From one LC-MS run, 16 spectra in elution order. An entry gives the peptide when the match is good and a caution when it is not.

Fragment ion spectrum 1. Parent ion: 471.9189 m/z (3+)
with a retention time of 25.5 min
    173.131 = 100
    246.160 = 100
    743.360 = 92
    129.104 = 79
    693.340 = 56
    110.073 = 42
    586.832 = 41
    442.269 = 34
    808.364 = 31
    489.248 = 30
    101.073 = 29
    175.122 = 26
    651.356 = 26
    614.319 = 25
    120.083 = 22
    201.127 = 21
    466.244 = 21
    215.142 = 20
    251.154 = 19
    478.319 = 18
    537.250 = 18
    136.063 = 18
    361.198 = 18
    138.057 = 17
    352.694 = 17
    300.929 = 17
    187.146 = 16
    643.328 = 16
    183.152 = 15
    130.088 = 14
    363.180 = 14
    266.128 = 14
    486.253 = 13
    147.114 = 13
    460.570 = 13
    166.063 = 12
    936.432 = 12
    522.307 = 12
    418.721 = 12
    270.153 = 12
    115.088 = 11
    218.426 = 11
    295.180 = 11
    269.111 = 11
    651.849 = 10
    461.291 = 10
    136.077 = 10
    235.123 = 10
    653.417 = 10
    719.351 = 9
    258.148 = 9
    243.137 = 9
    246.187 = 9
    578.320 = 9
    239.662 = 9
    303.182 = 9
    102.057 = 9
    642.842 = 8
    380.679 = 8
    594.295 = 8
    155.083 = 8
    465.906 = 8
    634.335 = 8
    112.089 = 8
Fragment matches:
m/z 101.073: imm Q
m/z 110.073: imm H
m/z 112.089: imm R-NH3
m/z 120.083: imm F
m/z 175.122: y1
m/z 239.662: b4²⁺
m/z 246.160: y2
m/z 295.180: b5-NH3²⁺
m/z 352.694: b6-NH3²⁺
m/z 461.291: b4-NH3
m/z 466.244: prec-NH3³⁺
m/z 478.319: b4
m/z 489.248: y4
m/z 537.250: y9²⁺
m/z 643.328: y11²⁺
m/z 693.340: y6
m/z 808.364: y7
m/z 936.432: y8
Best hit: KVIHQN[Deamidated]GFQDAR (almost certain, 99%)
Modifications: deamidation on N6
Precursor mass error: +13.3 ppm
Bonds covered: 8 of 11

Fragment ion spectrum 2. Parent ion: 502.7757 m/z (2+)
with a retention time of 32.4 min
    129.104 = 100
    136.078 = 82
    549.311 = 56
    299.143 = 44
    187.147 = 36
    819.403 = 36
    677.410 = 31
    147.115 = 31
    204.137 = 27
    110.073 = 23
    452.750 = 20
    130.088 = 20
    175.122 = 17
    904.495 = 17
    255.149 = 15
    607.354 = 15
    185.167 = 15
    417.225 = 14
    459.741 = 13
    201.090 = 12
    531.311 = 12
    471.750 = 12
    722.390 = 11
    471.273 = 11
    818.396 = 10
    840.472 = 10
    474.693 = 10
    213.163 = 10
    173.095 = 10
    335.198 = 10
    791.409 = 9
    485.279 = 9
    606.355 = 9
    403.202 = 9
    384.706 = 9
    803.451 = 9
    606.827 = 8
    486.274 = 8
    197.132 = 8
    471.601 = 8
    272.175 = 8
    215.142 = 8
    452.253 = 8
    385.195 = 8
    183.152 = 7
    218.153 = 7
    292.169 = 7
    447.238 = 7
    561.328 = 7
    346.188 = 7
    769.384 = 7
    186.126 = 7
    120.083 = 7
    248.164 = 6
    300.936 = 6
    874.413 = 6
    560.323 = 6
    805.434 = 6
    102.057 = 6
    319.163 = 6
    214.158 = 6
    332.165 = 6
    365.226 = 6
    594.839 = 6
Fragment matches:
m/z 120.083: imm F
m/z 129.104: y1-H2O
m/z 130.088: y1-NH3
m/z 136.078: imm Y
m/z 147.115: y1
m/z 218.153: y2
m/z 299.143: a2
m/z 332.165: int PSF
m/z 365.226: y3
m/z 403.202: int PSFA
m/z 452.253: y4
m/z 549.311: y5
m/z 677.410: y6
m/z 840.472: y7
Best hit: YYKPSFAK selected as M+1 (almost certain, 99%)
Modifications: none
Bonds covered: 7 of 7

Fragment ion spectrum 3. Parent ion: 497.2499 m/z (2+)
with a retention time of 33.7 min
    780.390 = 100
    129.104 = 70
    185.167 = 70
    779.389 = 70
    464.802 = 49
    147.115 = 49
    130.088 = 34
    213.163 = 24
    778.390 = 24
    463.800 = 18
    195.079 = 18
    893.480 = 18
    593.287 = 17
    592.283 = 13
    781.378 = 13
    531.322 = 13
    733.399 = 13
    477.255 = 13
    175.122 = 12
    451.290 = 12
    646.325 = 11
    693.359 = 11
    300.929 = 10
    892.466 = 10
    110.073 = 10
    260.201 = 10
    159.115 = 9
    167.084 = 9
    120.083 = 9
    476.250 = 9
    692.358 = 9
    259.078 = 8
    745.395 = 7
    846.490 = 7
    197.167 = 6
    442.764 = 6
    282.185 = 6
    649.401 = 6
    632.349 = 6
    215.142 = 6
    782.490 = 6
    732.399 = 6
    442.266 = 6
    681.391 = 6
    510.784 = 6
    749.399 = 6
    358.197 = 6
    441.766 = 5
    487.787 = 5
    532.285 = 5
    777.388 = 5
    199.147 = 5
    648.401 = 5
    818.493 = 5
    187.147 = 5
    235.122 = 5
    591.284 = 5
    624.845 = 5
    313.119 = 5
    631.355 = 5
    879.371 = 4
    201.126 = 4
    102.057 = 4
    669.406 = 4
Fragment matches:
m/z 102.057: a1
m/z 130.088: y1-NH3
m/z 147.115: y1
m/z 313.119: b3-H2O
m/z 442.266: y4-H2O
m/z 531.322: y5
m/z 749.399: y7
Best hit: ENSMAALEK selected as M+1 (about even, 45%); or something else (about even, 55%)

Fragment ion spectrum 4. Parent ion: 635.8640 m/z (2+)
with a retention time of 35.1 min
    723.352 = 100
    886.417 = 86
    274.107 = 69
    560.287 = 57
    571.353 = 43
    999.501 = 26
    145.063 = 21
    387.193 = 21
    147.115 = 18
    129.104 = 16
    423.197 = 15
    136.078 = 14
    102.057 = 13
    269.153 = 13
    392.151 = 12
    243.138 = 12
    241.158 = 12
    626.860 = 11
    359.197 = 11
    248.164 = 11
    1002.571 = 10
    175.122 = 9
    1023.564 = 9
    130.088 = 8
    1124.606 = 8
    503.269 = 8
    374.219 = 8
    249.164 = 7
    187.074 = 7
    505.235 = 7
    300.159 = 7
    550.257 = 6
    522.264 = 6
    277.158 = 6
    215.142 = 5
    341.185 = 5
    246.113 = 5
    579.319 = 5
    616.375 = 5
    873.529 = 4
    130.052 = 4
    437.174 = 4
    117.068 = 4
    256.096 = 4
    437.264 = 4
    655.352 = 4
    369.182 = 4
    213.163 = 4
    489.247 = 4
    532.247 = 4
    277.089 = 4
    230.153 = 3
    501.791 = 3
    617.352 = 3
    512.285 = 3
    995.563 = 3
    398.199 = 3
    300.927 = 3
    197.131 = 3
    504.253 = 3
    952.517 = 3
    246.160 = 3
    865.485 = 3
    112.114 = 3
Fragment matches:
m/z 102.057: imm E
m/z 112.114: a1
m/z 129.104: y1-H2O
m/z 130.088: y1-NH3
m/z 147.115: y1
m/z 230.153: y2-H2O
m/z 241.158: a2
m/z 248.164: y2
m/z 269.153: b2
m/z 398.199: b3
m/z 437.264: y8²⁺
m/z 501.791: y9²⁺
m/z 512.285: b9²⁺
m/z 616.375: y6
m/z 626.860: prec-H2O²⁺
m/z 655.352: b5
m/z 865.485: b7
m/z 873.529: y8
m/z 952.517: b8
m/z 995.563: a9
m/z 1002.571: y9
m/z 1023.564: b9
m/z 1124.606: b10
Best hit: [Delta:H(2)C(2)]-IEETRPLSATK (more likely than not, 70%); or something else (less likely, 30%)

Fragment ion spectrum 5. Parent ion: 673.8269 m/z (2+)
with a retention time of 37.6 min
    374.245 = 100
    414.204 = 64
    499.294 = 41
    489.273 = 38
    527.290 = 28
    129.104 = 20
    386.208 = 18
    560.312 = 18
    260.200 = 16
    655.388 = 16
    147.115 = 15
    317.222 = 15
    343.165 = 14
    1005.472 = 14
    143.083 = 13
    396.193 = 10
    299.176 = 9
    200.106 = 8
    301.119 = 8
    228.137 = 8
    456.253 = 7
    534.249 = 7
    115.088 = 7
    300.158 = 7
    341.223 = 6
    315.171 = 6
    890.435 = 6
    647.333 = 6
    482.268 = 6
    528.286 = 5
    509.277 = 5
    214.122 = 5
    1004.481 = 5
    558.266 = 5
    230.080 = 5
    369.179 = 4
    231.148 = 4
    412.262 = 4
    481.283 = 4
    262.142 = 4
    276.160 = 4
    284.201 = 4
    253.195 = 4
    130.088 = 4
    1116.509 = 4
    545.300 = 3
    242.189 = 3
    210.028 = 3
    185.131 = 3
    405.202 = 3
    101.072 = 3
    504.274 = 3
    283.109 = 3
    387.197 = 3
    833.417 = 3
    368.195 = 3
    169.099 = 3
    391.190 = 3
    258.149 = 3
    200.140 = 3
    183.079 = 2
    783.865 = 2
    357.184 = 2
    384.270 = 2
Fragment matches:
m/z 101.072: imm Q
m/z 115.088: a2
m/z 129.104: y1-H2O
m/z 130.088: y1-NH3
m/z 143.083: b2
m/z 147.115: y1
m/z 214.122: b3
m/z 258.149: y2-H2O
m/z 276.160: y2
m/z 387.197: y3-H2O
m/z 405.202: y3
m/z 534.249: y4
m/z 558.266: y9-H2O²⁺
m/z 647.333: y5
m/z 833.417: y6
m/z 890.435: y7
m/z 1005.472: y8
m/z 1116.509: y9-NH3
Best hit: AAAQN[Deamidated]GWIEEEK (more likely than not, 75%); or AAAQ[Deamidated]NGWIEEEK (less likely, 10%)
These differ only in where the modification sits.

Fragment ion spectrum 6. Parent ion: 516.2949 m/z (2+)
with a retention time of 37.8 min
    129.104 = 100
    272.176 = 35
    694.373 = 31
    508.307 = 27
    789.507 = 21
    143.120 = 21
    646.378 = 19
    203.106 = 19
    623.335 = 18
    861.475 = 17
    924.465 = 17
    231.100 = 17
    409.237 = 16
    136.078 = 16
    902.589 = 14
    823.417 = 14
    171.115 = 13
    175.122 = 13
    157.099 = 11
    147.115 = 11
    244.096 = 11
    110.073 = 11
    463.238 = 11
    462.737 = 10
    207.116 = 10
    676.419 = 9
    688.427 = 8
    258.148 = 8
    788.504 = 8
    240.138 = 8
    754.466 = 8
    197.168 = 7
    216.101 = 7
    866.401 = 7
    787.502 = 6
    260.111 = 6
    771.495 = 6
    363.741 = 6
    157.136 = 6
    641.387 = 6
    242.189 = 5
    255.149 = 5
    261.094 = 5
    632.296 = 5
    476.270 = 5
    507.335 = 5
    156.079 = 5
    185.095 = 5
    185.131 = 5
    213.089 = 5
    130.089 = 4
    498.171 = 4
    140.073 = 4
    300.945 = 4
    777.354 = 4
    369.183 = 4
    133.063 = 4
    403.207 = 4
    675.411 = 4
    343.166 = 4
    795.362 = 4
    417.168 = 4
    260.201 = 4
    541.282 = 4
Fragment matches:
m/z 143.120: a2
m/z 171.115: b2
m/z 175.122: y1
m/z 240.138: b3-H2O
m/z 258.148: b3
m/z 369.183: b4-NH3
m/z 476.270: y4
m/z 646.378: y6
m/z 861.475: y8
Best hit: AVSQGLMVAR (almost certain, 98%)
Modifications: none
Precursor mass error: +15.4 ppm
Bonds covered: 5 of 9

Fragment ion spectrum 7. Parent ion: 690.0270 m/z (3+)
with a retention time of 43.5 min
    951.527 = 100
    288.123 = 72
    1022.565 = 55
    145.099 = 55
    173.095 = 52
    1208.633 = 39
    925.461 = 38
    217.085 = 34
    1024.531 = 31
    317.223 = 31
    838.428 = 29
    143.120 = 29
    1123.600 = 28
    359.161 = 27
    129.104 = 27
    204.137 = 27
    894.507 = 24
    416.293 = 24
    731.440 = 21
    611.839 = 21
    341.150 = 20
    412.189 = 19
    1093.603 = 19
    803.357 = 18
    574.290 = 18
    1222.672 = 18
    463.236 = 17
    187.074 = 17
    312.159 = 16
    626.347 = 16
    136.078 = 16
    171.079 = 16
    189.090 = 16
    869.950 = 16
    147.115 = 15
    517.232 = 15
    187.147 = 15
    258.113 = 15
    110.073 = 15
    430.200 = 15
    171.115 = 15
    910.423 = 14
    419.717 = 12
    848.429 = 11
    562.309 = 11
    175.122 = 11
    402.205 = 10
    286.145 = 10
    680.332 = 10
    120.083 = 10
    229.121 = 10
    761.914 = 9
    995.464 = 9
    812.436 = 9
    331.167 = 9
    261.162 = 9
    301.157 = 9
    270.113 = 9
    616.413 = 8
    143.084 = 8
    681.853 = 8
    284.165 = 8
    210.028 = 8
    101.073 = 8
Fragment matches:
m/z 110.073: imm H
m/z 175.122: y1
m/z 189.090: a2
m/z 217.085: b2
m/z 284.165: int VSP
m/z 301.157: int SNV
m/z 312.159: b3-H2O
m/z 402.205: int TSNV
m/z 419.717: y8²⁺
m/z 463.236: y9²⁺
m/z 562.309: y11²⁺
m/z 611.839: y12²⁺
m/z 626.347: y6
m/z 761.914: y15²⁺
m/z 812.436: y16²⁺
m/z 838.428: y8
m/z 869.950: y17²⁺
m/z 925.461: y9
m/z 1024.531: y10
m/z 1123.600: y11
m/z 1222.672: y12
Best hit: N[Deamidated]TIDTSNVVVVSPDHGGVTR (highly likely, 95%)
Modifications: deamidation on N1
Precursor mass error: +17.3 ppm
Bonds covered: 11 of 19

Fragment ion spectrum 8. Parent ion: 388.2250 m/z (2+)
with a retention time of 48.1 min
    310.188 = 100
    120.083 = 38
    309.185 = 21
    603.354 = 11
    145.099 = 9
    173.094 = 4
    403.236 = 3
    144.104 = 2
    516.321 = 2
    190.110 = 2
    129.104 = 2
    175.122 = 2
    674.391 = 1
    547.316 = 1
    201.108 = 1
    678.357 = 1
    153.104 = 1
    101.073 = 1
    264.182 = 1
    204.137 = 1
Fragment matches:
m/z 145.099: a2
m/z 173.094: b2
m/z 175.122: y1
m/z 403.236: y3
m/z 516.321: y4
m/z 603.354: y5
m/z 674.391: y6
Best hit: TASLVER (highly likely, 90%)
Modifications: none
Precursor mass error: +15.3 ppm
Bonds covered: 5 of 6

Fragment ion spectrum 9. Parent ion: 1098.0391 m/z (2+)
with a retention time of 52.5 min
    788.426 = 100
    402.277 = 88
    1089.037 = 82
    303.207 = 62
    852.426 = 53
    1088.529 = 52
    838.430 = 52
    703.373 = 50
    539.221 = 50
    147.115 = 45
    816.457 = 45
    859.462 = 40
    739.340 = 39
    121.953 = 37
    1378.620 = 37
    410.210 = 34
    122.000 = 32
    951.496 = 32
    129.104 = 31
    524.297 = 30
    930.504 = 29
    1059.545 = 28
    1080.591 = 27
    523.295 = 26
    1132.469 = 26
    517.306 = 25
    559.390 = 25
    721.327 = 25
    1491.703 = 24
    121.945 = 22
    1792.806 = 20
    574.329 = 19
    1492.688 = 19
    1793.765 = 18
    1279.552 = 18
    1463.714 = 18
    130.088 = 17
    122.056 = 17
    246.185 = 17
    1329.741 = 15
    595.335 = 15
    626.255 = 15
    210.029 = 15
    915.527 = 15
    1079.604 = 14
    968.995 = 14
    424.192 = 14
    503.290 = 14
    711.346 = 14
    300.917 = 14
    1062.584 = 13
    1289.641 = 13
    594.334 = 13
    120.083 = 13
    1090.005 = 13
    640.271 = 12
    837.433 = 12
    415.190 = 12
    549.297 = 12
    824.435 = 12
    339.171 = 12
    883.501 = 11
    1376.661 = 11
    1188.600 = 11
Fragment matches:
m/z 120.083: imm F
m/z 129.104: y1-H2O
m/z 130.088: y1-NH3
m/z 147.115: y1
m/z 246.185: y2
m/z 303.207: y3
m/z 402.277: y4
m/z 415.190: int LGED
m/z 517.306: y5
m/z 523.295: y10-NH3²⁺
m/z 640.271: b10²⁺
m/z 703.373: y7
m/z 816.457: y8
m/z 915.527: y9
m/z 1088.529: prec-H2O²⁺
m/z 1089.037: prec-H2O²⁺ M+1
m/z 1132.469: b9
m/z 1279.552: b10
m/z 1378.620: b11
m/z 1463.714: a12
m/z 1491.703: b12
m/z 1792.806: b15
Best hit: EEMERDENVFVLGEDVGVK selected as M+1 (almost certain, 99%)
Modifications: none
Bonds covered: 9 of 18

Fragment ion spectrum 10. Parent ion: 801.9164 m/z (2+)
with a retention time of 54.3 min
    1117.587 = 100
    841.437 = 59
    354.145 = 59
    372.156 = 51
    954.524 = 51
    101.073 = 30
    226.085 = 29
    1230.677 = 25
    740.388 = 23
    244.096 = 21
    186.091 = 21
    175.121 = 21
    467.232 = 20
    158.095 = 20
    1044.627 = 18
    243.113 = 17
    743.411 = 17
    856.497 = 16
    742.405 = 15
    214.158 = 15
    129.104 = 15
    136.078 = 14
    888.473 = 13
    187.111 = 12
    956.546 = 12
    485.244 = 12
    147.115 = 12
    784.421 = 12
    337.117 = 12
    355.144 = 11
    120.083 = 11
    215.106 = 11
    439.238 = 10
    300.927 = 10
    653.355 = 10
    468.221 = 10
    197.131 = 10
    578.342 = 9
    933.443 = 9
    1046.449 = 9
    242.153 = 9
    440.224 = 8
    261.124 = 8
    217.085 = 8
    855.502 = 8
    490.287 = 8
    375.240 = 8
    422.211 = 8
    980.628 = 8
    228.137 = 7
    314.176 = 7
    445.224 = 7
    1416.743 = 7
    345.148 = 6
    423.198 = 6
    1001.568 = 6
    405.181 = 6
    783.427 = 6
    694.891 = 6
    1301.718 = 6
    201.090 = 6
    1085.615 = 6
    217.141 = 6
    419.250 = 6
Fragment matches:
m/z 101.073: imm Q
m/z 136.078: imm Y
m/z 158.095: y1-NH3
m/z 175.121: y1
m/z 214.158: int QI-CO
m/z 226.085: b2-H2O
m/z 242.153: int QI
m/z 243.113: int NQ
m/z 244.096: b2
m/z 354.145: b3-H2O
m/z 372.156: b3
m/z 419.250: y3
m/z 467.232: b4-H2O
m/z 468.221: b4-NH3
m/z 485.244: b4
m/z 490.287: y4
m/z 653.355: y5
m/z 740.388: y6
m/z 841.437: y7
m/z 954.524: y8
m/z 1117.587: y9
m/z 1230.677: y10
Best hit: ENQIYITSYAMLR selected as M+1 (almost certain, 99%)
Modifications: none
Bonds covered: 10 of 12

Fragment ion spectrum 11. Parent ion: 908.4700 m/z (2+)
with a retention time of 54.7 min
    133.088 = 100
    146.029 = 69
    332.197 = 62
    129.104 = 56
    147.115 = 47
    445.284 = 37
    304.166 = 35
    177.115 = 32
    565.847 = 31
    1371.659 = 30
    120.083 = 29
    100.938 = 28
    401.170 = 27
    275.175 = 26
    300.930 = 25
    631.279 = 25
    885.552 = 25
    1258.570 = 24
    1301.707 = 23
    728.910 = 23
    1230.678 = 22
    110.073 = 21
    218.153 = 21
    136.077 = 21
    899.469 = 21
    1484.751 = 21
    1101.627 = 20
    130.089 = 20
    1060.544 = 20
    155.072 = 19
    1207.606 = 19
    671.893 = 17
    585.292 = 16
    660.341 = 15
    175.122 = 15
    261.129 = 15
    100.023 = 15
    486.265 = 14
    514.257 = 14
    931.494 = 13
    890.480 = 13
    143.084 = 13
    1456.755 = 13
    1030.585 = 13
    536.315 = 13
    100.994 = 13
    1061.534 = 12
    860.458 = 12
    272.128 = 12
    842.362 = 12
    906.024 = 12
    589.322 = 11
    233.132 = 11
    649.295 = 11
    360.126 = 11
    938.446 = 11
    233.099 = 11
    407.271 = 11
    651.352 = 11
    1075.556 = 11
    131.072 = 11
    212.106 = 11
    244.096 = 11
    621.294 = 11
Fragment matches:
m/z 120.083: imm F
m/z 129.104: y1-H2O
m/z 130.089: y1-NH3
m/z 147.115: y1
m/z 218.153: y2
m/z 275.175: y3
m/z 332.197: y4
m/z 360.126: b3
m/z 445.284: y5
m/z 565.847: y11²⁺
m/z 671.893: y13²⁺
m/z 728.910: y14²⁺
m/z 842.362: b7
m/z 899.469: prec-H2O²⁺
m/z 1258.570: b11
m/z 1371.659: b12
m/z 1456.755: a13
m/z 1484.751: b13
Best hit: [Formyl]-AMENPDRPFTAIIGGAK (highly likely, 85%); or something else (less likely, 15%)
Modifications: formylation on the N-terminus
Precursor mass error: +14.8 ppm
Bonds covered: 10 of 16

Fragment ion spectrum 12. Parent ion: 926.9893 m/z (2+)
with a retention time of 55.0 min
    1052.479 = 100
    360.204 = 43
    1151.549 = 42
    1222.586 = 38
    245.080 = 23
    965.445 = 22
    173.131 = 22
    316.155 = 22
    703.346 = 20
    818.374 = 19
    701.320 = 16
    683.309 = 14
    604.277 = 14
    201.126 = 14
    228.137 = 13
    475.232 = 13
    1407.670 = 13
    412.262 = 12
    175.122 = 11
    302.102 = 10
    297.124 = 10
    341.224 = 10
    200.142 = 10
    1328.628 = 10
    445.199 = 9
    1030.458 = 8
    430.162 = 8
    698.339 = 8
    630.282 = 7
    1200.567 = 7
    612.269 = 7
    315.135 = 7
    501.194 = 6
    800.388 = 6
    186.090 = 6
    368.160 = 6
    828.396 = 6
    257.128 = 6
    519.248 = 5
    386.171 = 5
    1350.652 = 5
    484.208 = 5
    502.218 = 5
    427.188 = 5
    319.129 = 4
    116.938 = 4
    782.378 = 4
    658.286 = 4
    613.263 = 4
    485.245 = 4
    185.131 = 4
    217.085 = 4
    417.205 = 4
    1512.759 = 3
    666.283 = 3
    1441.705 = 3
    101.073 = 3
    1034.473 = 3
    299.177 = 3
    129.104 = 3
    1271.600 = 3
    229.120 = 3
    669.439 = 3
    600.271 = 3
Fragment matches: none made
Best hit: none found

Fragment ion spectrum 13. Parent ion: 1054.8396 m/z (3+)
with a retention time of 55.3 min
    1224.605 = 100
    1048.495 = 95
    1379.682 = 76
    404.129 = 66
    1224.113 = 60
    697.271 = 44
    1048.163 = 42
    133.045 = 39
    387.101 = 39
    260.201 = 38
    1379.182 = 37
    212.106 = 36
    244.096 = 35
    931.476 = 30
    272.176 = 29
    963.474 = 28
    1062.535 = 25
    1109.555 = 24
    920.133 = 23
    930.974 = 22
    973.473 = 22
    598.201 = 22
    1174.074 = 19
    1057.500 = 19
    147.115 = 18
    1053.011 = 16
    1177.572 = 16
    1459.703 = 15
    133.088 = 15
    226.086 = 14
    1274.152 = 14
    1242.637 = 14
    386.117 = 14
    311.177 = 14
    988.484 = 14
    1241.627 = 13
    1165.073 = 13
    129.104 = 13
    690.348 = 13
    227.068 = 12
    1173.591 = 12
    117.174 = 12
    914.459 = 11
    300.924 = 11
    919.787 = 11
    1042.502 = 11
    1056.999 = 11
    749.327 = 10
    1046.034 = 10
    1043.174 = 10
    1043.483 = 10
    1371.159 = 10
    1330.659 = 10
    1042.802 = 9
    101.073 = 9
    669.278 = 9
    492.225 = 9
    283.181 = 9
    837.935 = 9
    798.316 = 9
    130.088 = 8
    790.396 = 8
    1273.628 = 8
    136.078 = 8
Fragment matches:
m/z 101.073: a1
m/z 129.104: y1-H2O
m/z 130.088: y1-NH3
m/z 133.045: imm C(cam)
m/z 147.115: y1
m/z 212.106: int PN
m/z 226.086: b2-H2O
m/z 227.068: b2-NH3
m/z 244.096: b2
m/z 260.201: y2
m/z 311.177: int PNV
m/z 386.117: b3-H2O
m/z 387.101: b3-NH3
m/z 404.129: b3
m/z 598.201: b5-NH3
m/z 690.348: y6
m/z 697.271: b6-NH3
m/z 798.316: b7-NH3
m/z 837.935: y14²⁺
m/z 930.974: y16²⁺
m/z 931.476: y16²⁺ M+1
m/z 963.474: y8
m/z 988.484: y17²⁺
m/z 1048.163: prec-H2O³⁺
m/z 1048.495: prec-NH3³⁺
m/z 1053.011: y18²⁺
m/z 1062.535: y9
m/z 1109.555: y19²⁺
m/z 1165.073: y20-NH3²⁺
m/z 1173.591: y20²⁺
m/z 1177.572: y10
m/z 1224.113: y21²⁺
m/z 1224.605: y21²⁺ M+1
m/z 1273.628: y22²⁺
m/z 1330.659: y23²⁺
m/z 1379.182: y24²⁺
m/z 1379.682: y24²⁺ M+1
Best hit: QDC[Carbamidomethyl]PNVTQLEDGEDRLIDVSWSNNDLK selected as M+2 (highly likely, 90%); or QDC[Carbamidomethyl]PNVTQ[Deamidated]LEDGEDRLIDVSWSNNDLK selected as M+1 (less likely, 5%)
The 1 Da shift has two readings: isotope or deamidation.
Modifications: carbamidomethylation on C3
Bonds covered: 17 of 26

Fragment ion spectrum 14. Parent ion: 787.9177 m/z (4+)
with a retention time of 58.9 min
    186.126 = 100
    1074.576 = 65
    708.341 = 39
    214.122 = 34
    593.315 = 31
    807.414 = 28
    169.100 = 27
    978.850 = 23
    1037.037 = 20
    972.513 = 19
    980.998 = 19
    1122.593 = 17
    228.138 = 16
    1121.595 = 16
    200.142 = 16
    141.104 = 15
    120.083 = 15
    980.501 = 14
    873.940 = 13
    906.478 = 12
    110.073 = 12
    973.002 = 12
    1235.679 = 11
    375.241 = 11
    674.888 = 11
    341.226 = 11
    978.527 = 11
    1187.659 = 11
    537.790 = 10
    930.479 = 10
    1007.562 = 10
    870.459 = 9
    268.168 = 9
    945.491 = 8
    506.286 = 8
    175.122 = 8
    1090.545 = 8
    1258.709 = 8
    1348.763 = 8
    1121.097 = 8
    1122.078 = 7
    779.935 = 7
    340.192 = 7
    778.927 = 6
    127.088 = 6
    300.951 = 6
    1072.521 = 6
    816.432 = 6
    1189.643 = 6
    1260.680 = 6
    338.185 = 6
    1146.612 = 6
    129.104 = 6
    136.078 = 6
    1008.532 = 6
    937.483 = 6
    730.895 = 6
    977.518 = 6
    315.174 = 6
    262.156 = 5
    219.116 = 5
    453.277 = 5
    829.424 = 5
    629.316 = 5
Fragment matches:
m/z 110.073: imm H
m/z 120.083: imm F
m/z 136.078: imm Y
m/z 141.104: int PA-CO
m/z 169.100: int PA
m/z 175.122: y1
m/z 186.126: a2
m/z 214.122: b2
m/z 228.138: int AGV
m/z 262.156: y2
m/z 268.168: int PAV
m/z 315.174: b3
m/z 375.241: y3
m/z 506.286: y4
m/z 537.790: y10²⁺
m/z 593.315: y5
m/z 708.341: y6
m/z 807.414: y7
m/z 906.478: y8
m/z 972.513: y19²⁺
m/z 977.518: y9
m/z 978.527: y9 M+1
m/z 980.501: b19²⁺
m/z 980.998: b19²⁺ M+1
m/z 1037.037: b20²⁺
m/z 1072.521: b10-H2O
m/z 1074.576: y10
m/z 1187.659: y11
m/z 1258.709: y12
Best hit: NVTTTTHTSFLGAGVYTHAIPAVVDSMISR selected as M+2 (highly likely, 90%)
Modifications: none
Bonds covered: 15 of 29

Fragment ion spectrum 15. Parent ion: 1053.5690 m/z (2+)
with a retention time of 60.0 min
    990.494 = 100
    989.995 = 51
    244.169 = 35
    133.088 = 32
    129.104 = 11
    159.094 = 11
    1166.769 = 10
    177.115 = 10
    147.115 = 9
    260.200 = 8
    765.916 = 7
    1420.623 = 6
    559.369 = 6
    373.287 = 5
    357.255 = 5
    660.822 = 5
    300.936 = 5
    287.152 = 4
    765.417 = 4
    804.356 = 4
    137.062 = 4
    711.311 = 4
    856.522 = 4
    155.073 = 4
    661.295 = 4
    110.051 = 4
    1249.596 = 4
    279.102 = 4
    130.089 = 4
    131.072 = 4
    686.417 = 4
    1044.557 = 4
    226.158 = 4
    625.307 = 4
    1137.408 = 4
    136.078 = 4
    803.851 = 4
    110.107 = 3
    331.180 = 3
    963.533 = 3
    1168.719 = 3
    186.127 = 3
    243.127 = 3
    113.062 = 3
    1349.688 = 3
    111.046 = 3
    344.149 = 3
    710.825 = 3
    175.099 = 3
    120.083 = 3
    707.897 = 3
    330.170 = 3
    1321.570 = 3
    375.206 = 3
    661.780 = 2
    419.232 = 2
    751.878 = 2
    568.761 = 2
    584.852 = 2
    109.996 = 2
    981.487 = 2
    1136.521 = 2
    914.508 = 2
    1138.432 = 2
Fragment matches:
m/z 129.104: y1-H2O
m/z 130.089: y1-NH3
m/z 136.078: imm Y
m/z 147.115: y1
m/z 226.158: y2-H2O
m/z 244.169: y2
m/z 279.102: b2
m/z 357.255: y3
m/z 568.761: b10²⁺
m/z 625.307: b11²⁺
m/z 660.822: b12²⁺
m/z 686.417: y6
m/z 751.878: b14-H2O²⁺
m/z 856.522: y8
m/z 1044.557: prec-NH3²⁺
m/z 1136.521: b10
m/z 1249.596: b11
Best hit: DYAGKDNQMLIAVTEVIPK selected as M+1 (highly likely, 90%)
Modifications: none
Bonds covered: 8 of 18

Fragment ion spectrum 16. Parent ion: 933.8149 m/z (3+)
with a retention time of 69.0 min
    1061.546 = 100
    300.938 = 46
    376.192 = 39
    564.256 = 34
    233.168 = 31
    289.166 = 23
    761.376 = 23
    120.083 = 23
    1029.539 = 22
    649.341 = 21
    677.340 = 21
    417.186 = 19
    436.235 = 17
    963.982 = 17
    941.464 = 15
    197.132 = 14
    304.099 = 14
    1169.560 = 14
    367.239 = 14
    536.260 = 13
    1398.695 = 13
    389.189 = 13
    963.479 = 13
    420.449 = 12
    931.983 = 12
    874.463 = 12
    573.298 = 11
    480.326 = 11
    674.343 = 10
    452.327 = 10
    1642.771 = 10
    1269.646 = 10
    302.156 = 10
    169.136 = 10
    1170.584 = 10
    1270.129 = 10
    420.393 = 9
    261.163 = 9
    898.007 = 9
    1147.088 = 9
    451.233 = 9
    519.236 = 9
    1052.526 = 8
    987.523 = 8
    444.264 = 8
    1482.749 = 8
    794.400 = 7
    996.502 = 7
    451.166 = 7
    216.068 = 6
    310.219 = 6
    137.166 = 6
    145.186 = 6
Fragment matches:
m/z 120.083: imm F
m/z 169.136: int PV-CO
m/z 197.132: int PV
m/z 233.168: a2
m/z 261.163: b2
m/z 289.166: y3
m/z 302.156: int MGI
m/z 304.099: int DMG
m/z 367.239: int GIPV
m/z 376.192: b3
m/z 389.189: int M[Oxidation]QL
m/z 417.186: int DMGI
m/z 436.235: y4
m/z 480.326: int PVLGI
m/z 536.260: a5
m/z 564.256: b5
m/z 573.298: y5
m/z 649.341: a6
m/z 674.343: y6
m/z 677.340: b6
m/z 761.376: y7
m/z 874.463: y8
m/z 963.479: y17²⁺
m/z 963.982: y17²⁺ M+1
m/z 1029.539: y19-CH4SO²⁺
m/z 1052.526: y19-H2O²⁺
m/z 1061.546: y19²⁺
m/z 1269.646: y23²⁺
m/z 1482.749: y13
m/z 1642.771: y14
Best hit: IFDMGIPVLGIC[Carbamidomethyl]YGM[Oxidation]QLLSTHFGGR selected as M+1 (almost certain, 99%)
Modifications: carbamidomethylation on C12 and oxidation on M15
Bonds covered: 13 of 24

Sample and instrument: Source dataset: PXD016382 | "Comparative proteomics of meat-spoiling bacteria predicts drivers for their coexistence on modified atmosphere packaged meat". Sample conditions: material: bacterial cells; medium: meat simulation medium; time: exponential growth phase. The digesting enzyme was trypsin. These are HCD spectra acquired on Q Exactive HF-X.